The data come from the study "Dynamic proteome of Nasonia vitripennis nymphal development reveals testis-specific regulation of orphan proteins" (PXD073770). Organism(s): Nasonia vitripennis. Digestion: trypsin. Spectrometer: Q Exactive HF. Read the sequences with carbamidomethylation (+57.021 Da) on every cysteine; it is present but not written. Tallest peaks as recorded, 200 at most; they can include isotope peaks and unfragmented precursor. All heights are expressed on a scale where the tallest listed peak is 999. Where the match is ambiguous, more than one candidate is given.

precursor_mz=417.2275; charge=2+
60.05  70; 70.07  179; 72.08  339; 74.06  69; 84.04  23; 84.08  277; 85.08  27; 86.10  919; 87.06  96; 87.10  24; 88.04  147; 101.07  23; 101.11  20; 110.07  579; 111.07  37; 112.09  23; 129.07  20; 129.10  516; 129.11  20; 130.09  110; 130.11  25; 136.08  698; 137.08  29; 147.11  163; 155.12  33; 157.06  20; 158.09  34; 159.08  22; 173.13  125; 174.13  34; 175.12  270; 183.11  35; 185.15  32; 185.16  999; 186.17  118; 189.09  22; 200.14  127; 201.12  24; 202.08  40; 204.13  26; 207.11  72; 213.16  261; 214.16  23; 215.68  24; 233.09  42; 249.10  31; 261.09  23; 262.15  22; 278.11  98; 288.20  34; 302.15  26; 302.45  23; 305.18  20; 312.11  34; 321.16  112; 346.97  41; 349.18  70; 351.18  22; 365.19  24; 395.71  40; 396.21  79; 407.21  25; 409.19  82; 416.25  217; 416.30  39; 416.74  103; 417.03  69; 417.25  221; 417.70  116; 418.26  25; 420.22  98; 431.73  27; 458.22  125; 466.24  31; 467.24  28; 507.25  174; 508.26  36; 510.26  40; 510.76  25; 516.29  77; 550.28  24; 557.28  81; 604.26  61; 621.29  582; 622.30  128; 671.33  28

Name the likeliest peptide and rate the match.
  LVNSASSR | 99%

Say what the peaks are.
S immonium (60.05), V immonium (72.08), L/I immonium (86.10), N immonium (87.06), L/I immonium 13C (87.10), R-NH3 immonium (112.09), R immonium (129.11), y1-NH3 (158.09), int(SA) (159.08), y1 (175.12), a2 (185.16), a2 13C (186.17), int(NS) (202.08), b2 (213.16), b2 13C (214.16), y2 (262.15), y6-H2O++ (302.15), y3 (349.18), y4 (420.22), y5 (507.25), y5 13C (508.26), y6 (621.29), y6 13C (622.30)